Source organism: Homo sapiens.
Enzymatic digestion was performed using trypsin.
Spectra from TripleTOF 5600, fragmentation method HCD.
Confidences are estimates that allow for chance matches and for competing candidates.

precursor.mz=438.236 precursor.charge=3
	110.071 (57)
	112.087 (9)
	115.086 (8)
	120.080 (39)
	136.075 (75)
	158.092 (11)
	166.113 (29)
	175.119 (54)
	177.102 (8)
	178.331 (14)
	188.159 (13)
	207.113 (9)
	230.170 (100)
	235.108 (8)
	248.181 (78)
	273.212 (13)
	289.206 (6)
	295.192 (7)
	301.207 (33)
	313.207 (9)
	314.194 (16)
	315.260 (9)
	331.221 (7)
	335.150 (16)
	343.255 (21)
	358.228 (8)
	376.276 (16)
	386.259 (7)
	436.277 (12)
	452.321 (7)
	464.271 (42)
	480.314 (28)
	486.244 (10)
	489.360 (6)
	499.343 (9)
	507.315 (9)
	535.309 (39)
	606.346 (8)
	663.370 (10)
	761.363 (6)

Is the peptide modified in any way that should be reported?
Modified: yes (a TMT 6/10/11-plex tag on the N-terminus).

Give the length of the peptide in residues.
A total of 10 residues.

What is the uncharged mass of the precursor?
1311.686 Da [(m/z − 1.00728) × 3].

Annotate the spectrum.
y1 (175.12) | y2 (331.22) | y2^2+ (166.11) | b1 (301.21) | b2 (464.27) | b3 (535.31) | b4 (606.35) | b5 (663.37) | y1-NH3 (158.09) | y2-H2O (313.21) | y2-NH3 (314.19) | y4-NH3 (486.24) | y7-NH3 (761.36) | a1 (273.21) | a2 (436.28) | a3 (507.32) | int(YA-CO) (207.11) | int(YA) (235.11) | Imm-R-NH3 (112.09) | Imm-F (120.08) | Imm-Y (136.08) | intact tag (230.17)

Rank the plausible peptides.
1) [TMT6plex]-AYAAGFGDRR: 0.99